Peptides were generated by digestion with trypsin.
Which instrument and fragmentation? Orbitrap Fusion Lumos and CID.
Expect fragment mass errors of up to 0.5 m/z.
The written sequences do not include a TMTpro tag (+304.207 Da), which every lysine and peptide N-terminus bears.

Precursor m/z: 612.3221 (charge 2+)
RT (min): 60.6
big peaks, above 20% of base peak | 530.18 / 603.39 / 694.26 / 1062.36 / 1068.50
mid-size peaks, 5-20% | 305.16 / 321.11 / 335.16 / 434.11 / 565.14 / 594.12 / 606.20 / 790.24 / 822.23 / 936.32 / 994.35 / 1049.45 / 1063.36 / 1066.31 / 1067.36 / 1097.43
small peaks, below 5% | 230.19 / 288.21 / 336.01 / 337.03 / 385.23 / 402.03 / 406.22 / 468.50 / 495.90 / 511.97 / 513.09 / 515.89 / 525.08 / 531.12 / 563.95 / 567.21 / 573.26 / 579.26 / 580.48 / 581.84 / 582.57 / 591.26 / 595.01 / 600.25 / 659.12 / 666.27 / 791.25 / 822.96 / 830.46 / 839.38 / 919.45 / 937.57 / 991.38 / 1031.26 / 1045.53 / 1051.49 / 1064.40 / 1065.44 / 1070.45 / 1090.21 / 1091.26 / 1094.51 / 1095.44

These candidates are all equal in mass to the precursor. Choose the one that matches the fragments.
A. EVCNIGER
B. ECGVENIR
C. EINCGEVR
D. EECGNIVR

B, peptide ECGVENIR. How many b and y ions match? 3 for A, 9 for B, 4 for C and 4 for D.

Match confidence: almost certain, 98%
Annotated peaks:
y3 402.03
a1 406.22
b1 434.11
b3 594.12
b3 isotope 595.01
prec-H2O++ 603.39
y7 790.24
y7 isotope 791.25
b5 822.23
b6 936.32
b7 1049.45